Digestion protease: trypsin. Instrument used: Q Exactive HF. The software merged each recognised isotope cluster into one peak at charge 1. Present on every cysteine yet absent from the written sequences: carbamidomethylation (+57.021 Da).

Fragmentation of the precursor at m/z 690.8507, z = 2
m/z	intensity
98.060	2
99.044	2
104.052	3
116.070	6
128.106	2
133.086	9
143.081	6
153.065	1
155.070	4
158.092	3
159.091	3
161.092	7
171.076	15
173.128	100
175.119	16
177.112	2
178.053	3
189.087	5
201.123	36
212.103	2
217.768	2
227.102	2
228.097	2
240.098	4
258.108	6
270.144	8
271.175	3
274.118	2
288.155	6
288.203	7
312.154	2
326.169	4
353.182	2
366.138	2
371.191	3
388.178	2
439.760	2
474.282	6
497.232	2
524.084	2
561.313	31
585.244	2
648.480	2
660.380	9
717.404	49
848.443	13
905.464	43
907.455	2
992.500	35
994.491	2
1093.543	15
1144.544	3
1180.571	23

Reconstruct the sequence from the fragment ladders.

The precursor ion (m/z 690.8507, charge 2+) has a neutral mass of 1379.687 Da.

From the C-terminus, the y series, with water plus one proton (19.018) as its origin:
y1 175.119: +156.101 = R
y2 288.203: +113.084 = L/I
y3 474.282: +186.079 = W
y4 561.313: +87.031 = S
y5 660.380: +99.067 = V
y6 717.404: +57.024 = G
y7 848.443: +131.039 = M
y8 905.464: +57.021 = G
y9 992.500: +87.036 = S
y10 1093.543: +101.043 = T
y11 1180.571: +87.028 = S
Mass difference, last y ion to MH+: 200.12 = a gap, perhaps L/I + S, or T + V

In the b series, reading runs from the N-terminus and begins at a proton (1.007):
b2 201.123: +200.116 = a gap, perhaps L/I + S, or T + V
b3 288.155: +87.032 = S

The steps fix [200.116 Da]STSGMGVSWLR, where a mass stands for residues that they leave open. L = Leu or Ile.

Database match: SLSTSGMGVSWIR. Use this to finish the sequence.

200.116: SL, 200.116 by calculation
The whole peptide comes to 1379.687 Da, against 1379.687 measured.

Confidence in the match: very strong
Marked peaks: 104.052 M immonium, 158.092 y1-NH3, 159.091 W immonium, 161.092 int. ST-CO, 171.076 int. ST-H2O, 173.128 a2, 175.119 y1, 189.087 int. ST, 201.123 b2, 270.144 b3-H2O, 271.175 y2-NH3, 274.118 int. SW, 288.155 b3, 288.203 y2, 371.191 b4-H2O, 474.282 y3, 561.313 y4, 660.380 y5, 717.404 y6, 848.443 y7, 905.464 y8, 992.500 y9, 1093.543 y10, 1180.571 y11